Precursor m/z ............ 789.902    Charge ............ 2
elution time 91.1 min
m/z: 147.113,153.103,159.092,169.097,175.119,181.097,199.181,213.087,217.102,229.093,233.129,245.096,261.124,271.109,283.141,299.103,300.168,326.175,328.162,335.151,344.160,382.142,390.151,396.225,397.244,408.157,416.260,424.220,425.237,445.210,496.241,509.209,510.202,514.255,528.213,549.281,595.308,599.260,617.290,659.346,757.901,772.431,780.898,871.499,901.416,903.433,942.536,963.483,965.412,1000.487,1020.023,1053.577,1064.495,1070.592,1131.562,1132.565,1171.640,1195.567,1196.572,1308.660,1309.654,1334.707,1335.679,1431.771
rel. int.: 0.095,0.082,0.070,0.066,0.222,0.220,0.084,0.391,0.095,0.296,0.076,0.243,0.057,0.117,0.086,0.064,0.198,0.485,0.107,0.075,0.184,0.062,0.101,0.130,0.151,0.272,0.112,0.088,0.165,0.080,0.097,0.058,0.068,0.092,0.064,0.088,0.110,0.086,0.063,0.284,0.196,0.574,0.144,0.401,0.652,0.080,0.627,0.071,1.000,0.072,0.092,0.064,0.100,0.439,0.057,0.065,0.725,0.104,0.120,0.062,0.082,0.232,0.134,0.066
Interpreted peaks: y(1)+ +R at 175.12; y(3)+ +IQ at 416.26; y(5)+ +NE at 659.35; y(6)+ +I at 772.43; y(7)+ +V at 871.50; y(8)+ +A at 942.54; y(9)+ +Q at 1070.59; y(10)+ +T at 1171.64; y(11)+ +Y at 1334.71; y(12)+ +P at 1431.77; b(2)+ +M[Oxidation]P at 245.10; b(3)+ +Y at 408.16; b(4)+ +T at 509.21; y(9)-NH3+ at 1053.58; b(2)-CH4SO+ at 181.10; b(3)-CH4SO+ at 344.16; b(3)-H2O+ at 390.15; b(4)-CH4SO+ at 445.21; b(8)-NH3+ at 903.43; a(2)+ at 217.10; precursor-CH4SO++ at 757.90; precursor-H2O++ at 780.90; internal PY-CO at 233.13; internal PY at 261.12
Peptide matches:
* M[Oxidation]PYTQAVINEIQR | 99%
Explained intensity: 48%
Bonds covered: 10 of 12
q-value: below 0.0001

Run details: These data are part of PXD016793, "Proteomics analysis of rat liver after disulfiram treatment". organism=Rattus norvegicus. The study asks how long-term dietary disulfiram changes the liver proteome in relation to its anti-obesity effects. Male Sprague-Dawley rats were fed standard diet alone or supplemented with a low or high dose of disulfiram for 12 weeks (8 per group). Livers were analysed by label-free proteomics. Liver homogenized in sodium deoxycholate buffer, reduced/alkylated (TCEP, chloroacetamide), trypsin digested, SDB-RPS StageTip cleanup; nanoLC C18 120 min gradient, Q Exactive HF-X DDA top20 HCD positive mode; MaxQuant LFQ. Recorded for this sample: strain: Sprague-Dawley; material: liver; treatment: disulfiram; dose: 100 mg/kg body weight; medium: standard diet; time: 12 weeks. The protease here was trypsin. How were the ions fragmented? By HCD.